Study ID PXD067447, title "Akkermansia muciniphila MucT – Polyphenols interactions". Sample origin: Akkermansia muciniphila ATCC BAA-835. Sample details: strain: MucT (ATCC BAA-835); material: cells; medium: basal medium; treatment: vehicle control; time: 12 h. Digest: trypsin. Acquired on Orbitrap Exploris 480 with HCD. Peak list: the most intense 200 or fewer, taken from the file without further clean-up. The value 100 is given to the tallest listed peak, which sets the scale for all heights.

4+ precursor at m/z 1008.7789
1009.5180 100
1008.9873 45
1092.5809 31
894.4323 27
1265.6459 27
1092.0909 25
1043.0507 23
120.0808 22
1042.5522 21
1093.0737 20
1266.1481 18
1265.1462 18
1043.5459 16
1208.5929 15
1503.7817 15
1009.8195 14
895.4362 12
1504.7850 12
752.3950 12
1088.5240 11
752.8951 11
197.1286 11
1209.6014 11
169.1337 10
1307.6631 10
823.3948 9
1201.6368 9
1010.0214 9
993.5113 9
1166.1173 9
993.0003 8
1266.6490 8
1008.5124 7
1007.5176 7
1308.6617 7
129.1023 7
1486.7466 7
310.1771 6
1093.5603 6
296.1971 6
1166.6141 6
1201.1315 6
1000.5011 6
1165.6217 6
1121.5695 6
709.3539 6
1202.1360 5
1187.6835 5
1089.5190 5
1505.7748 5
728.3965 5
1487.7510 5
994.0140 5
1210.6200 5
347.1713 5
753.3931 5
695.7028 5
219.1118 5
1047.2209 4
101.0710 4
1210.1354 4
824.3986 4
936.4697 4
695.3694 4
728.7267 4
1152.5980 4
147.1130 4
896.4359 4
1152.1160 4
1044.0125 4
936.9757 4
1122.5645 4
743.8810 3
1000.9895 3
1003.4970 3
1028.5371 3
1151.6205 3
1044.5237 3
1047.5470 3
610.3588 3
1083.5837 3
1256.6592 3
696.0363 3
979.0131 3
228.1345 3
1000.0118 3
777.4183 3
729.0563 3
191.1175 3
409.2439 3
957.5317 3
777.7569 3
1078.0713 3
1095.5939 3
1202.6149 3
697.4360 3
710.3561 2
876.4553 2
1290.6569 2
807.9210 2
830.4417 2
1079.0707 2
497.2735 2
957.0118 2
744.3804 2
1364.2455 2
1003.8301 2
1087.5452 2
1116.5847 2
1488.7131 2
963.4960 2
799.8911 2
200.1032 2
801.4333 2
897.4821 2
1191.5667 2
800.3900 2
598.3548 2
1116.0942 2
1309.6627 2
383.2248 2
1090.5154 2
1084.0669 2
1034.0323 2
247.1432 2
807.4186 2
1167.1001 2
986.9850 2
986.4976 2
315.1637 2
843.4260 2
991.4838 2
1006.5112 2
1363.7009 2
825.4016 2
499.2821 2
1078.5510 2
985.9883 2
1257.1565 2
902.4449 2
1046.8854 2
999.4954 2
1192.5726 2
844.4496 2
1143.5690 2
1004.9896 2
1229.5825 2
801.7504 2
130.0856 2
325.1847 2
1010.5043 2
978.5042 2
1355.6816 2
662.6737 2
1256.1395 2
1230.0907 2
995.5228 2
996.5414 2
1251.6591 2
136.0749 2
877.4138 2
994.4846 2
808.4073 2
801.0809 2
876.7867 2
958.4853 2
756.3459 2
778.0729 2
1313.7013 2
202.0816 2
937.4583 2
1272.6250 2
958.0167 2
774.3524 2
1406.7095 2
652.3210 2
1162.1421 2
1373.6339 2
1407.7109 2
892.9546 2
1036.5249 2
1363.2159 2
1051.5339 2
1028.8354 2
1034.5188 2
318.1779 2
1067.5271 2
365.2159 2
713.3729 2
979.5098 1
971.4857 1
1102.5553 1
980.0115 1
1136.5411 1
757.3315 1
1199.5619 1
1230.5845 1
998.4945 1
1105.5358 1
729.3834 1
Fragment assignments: 101.0710 Imm-Q, 120.0808 Imm-F, 129.1023 y1-H2O, 130.0856 y1-NH3, 136.0749 Imm-Y, 147.1130 y1, 169.1337 internal PV-CO, 191.1175 internal FA-CO, 197.1286 internal PV, 200.1032 internal AQ, 202.0816 internal NS, 219.1118 internal FA, 228.1345 b2, 247.1432 internal VF, 296.1971 internal PVV, 310.1771 y2, 315.1637 b3, 325.1847 internal QPV, 347.1713 internal FAQ, 409.2439 y3, 497.2735 internal PVVSN, 598.3548 internal PSTLKA, 610.3588 internal PVVSNI, 652.3210 y5, 695.3694 b21+++, 695.7028 b21+++ iso1, 696.0363 b21+++ iso2, 709.3539 y6, 710.3561 y6 iso1, 728.3965 b22+++, 728.7267 b22+++ iso1, 729.0563 b22+++ iso2, 743.8810 b15++, 744.3804 b15++ iso1, 752.3950 y14++, 752.8951 y14++ iso1, 753.3931 y14++ iso2, 756.3459 b8-H2O, 757.3315 b8-NH3, 774.3524 b8, 777.4183 b23+++, 777.7569 b23+++ iso1, 801.0809 b24+++, 807.4186 y15-H2O++, 807.9210 b16++, 823.3948 y7, 824.3986 y7 iso1, 825.4016 y7 iso2, 843.4260 b17++, 877.4138 y8-NH3, 894.4323 y8, 895.4362 y8 iso1, 896.4359 y8 iso2, 902.4449 b9, 936.4697 b19++, 936.9757 b19++ iso1, 993.0003 b20++, 1034.0323 b21-NH3++, 1042.5522 b21++, 1043.0507 b21++ iso1, 1043.5459 b21++ iso2, 1046.8854 b31+++, 1047.2209 b31+++ iso1, 1047.5470 b31+++ iso2, 1083.5837 b22-NH3++, 1088.5240 b11, 1089.5190 b11 iso1, 1090.5154 b11 iso2, 1092.0909 b22++, 1121.5695 y10, 1122.5645 y10 iso1, 1165.6217 b23++, 1166.1173 b23++ iso1, 1166.6141 b23++ iso2, 1191.5667 y11-NH3, 1192.5726 y11-NH3 iso1, 1201.1315 b24++, 1201.6368 b24++ iso1, 1202.1360 b24++ iso2, 1208.5929 y11, 1209.6014 y11 iso1, 1256.1395 b25-H2O++, 1256.6592 b25-NH3++, 1257.1565 b25-NH3++ iso1, 1265.1462 b25++, 1265.6459 b25++ iso1, 1266.1481 b25++ iso2, 1266.6490 b25++ iso3, 1272.6250 b13, 1290.6569 y12-NH3, 1307.6631 y12, 1308.6617 y12 iso1, 1309.6627 y12 iso2, 1313.7013 b26++, 1363.2159 b27++, 1373.6339 b14, 1406.7095 y13, 1407.7109 y13 iso1, 1486.7466 b15, 1487.7510 b15 iso1, 1503.7817 y14, 1504.7850 y14 iso1
Peptide call: LNSDGSTVKGEPSTLKAGEIVVFAQPVVSNIANGNEVYK [high, 99%]
Molecular formula: C177H287N47O60; Explained intensity: 58%; Bond coverage: 28 of 38; Protein match: Verru_Chthon cassette protein A (Amuc_0172, B2ULX2); Taxon: Akkermansia muciniphila; Measured neutral mass: 4031.086 Da